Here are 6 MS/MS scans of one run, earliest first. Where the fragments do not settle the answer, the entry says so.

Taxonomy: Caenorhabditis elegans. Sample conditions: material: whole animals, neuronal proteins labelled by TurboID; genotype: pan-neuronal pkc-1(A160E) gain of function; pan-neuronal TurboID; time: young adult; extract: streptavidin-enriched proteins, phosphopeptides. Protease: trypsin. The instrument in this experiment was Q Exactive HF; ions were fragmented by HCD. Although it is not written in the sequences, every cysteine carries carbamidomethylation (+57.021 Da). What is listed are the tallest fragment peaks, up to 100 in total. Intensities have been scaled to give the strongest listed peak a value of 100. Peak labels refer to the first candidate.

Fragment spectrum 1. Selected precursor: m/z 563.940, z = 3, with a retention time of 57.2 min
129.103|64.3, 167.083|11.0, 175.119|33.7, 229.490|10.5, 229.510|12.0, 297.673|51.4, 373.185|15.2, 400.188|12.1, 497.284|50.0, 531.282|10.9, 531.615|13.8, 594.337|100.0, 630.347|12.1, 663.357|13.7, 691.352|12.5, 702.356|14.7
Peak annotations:
- y1, 175.119
- y4, 497.284
- y5, 594.337
- y5++, 297.673
- b3, 373.185
- b6, 702.356
- y6-H3PO4, 663.357
- b7-NH3++, 400.188
- parent-H3PO4+++, 531.282
- parent-H3PO4+++ isotope, 531.615
Possible sequences:
- RTDSNKNLS(ph)PPPQR 90%
Modified residues: phosphorylation on S9
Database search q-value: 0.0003
Neutral mass: 1688.798 Da

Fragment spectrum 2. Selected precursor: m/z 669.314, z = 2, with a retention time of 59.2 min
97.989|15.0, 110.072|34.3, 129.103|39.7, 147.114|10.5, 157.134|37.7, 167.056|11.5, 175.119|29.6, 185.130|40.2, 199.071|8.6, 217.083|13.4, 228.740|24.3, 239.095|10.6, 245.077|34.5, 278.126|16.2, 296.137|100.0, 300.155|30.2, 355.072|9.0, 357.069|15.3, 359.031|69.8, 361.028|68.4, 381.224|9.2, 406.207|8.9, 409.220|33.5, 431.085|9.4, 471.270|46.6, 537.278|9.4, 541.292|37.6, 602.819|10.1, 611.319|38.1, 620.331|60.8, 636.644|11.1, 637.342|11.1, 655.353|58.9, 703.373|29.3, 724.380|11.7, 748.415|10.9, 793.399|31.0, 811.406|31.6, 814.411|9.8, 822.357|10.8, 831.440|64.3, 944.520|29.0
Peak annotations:
- y1, 175.119
- y6, 620.331
- b3, 296.137
- b4, 409.220
- b5, 537.278
- y7-H3PO4, 703.373
- y8-H3PO4, 831.440
- y9-H3PO4, 944.520
- y10-H3PO4++, 541.292
- b3-H2O, 278.126
- a4, 381.224
- immonium H, 110.072
Possible sequences:
- ASHIQT(ph)TVASSR 95%
Modified residues: phosphorylation on T6
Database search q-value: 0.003
Neutral mass: 1336.613 Da

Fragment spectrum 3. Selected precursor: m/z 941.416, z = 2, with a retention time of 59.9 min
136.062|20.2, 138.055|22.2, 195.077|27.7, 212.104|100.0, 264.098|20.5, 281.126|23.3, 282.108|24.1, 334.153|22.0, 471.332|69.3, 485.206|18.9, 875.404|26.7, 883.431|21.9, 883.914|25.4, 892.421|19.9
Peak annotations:
- y4, 471.332
- y8, 883.431
- b2, 212.104
- b5, 485.206
- y17-H2O++, 875.404
- b2-NH3, 195.077
- b3-H2O, 281.126
- b3-NH3, 282.108
- parent-H3PO4++, 892.421
Possible sequences:
- NPSADADVNDTGSS(ph)PVKK 50%
- something else 50%
Neutral mass: 1880.817 Da

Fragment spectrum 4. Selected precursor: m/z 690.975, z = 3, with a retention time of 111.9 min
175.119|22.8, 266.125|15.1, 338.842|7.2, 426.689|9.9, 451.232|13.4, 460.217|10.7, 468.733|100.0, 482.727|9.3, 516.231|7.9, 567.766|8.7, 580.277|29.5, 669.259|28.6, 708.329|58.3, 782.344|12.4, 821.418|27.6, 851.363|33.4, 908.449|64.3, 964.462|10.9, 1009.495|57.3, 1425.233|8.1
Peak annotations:
- y1, 175.119
- y3, 451.232
- y4, 580.277
- y5, 708.329
- y6, 821.418
- y7, 908.449
- y8, 1009.495
- b2, 266.125
- b6, 669.259
- b7, 782.344
- b8-H3PO4, 851.363
- b9-H3PO4, 964.462
- b9-H3PO4++, 482.727
Possible sequences:
- HQSSDNLS(ph)LTSLQEFER 99%
Modified residues: phosphorylation on S8
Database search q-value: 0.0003
Neutral mass: 2069.903 Da

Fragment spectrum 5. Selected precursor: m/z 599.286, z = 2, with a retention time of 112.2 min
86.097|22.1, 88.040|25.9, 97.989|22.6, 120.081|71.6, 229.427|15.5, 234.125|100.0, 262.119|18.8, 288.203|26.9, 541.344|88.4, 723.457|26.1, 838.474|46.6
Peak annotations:
- y2, 288.203
- y5, 541.344
- b2, 262.119
- y7-H3PO4, 723.457
- y8-H3PO4, 838.474
- a2, 234.125
- immonium L/I, 86.097
- immonium D, 88.040
- immonium F, 120.081
Possible sequences:
- NFDLS(ph)PGVLR 90%
Modified residues: phosphorylation on S5
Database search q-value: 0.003
Neutral mass: 1196.557 Da

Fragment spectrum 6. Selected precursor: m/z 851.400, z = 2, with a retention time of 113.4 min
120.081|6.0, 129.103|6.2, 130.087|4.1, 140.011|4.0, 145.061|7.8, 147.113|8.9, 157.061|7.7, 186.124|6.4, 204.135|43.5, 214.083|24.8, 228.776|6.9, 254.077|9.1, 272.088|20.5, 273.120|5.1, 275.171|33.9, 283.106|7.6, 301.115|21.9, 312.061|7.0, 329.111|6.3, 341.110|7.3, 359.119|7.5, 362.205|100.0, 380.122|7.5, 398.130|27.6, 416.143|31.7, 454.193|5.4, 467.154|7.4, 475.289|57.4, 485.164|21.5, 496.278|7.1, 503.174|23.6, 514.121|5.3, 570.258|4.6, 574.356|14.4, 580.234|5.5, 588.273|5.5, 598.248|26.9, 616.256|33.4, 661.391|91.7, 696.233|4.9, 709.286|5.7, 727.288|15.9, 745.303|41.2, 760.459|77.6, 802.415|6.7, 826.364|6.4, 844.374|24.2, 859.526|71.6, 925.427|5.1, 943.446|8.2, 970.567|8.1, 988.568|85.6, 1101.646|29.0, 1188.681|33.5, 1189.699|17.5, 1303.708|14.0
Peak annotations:
- y1, 147.113
- y2, 204.135
- y3, 275.171
- y4, 362.205
- y5, 475.289
- y6, 574.356
- y7, 661.391
- y8, 760.459
- y9, 859.526
- y10, 988.568
- y11, 1101.646
- y12, 1188.681
- y13, 1303.708
- b2, 145.061
- b3, 312.061
- b5, 514.121
- y1-H2O, 129.103
- y1-NH3, 130.087
- y2-H2O, 186.124
- y10-H2O, 970.567
- b3-H3PO4, 214.083
- b4-H3PO4, 301.115
- b5-H3PO4, 416.143
- b6-H3PO4, 503.174
- b7-H3PO4, 616.256
- b7-H2O, 696.233
- b8-H3PO4, 745.303
- b9-H3PO4, 844.374
- b10-H3PO4, 943.446
- parent-H3PO4++, 802.415
Possible sequences:
- SGS(ph)SDSLEVVSVISAGK 90%
- S(ph)GSSDSLEVVSVISAGK 5%
The fragments leave the site open.
Modified residues: phosphorylation on S3
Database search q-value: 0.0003
Neutral mass: 1700.785 Da